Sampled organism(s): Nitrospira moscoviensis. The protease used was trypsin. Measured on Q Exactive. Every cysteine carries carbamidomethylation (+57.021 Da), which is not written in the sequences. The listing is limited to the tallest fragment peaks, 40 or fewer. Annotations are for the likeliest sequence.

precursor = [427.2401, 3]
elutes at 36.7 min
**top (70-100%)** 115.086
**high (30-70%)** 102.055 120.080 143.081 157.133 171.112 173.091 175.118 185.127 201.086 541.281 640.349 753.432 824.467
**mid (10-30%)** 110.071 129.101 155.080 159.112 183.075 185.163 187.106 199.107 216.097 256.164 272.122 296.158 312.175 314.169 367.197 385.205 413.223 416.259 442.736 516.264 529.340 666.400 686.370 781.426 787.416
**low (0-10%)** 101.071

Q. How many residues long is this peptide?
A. 12 residues in total.

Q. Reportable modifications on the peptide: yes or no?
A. No, there is none to report.

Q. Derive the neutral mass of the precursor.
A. Computed: 1278.698 Da. Method: (m/z − 1.00728) × 3.

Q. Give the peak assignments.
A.
101.071 immonium Q
102.055 immonium E
110.071 immonium H
115.086 a2
143.081 b2
157.133 internal-AL-CO
173.091 internal-AE-CO
175.118 y1
183.075 internal-AE-H2O
185.127 internal-AL
201.086 internal-AE
256.164 internal-ALA
272.122 b3
296.158 internal-EAL-H2O
312.175 y2
314.169 internal-EAL
385.205 internal-AEAL
413.223 y3
541.281 y4
640.349 y5
753.432 y6
824.467 y7

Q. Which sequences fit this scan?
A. AAEALALVQTHR (confidence 99%)
Likely interfering peptide: VSAGAIDHIAVAR (3+, m/z 427.24): b2 187.106, y4 416.259, y5 529.340, y6 666.400, y7 781.426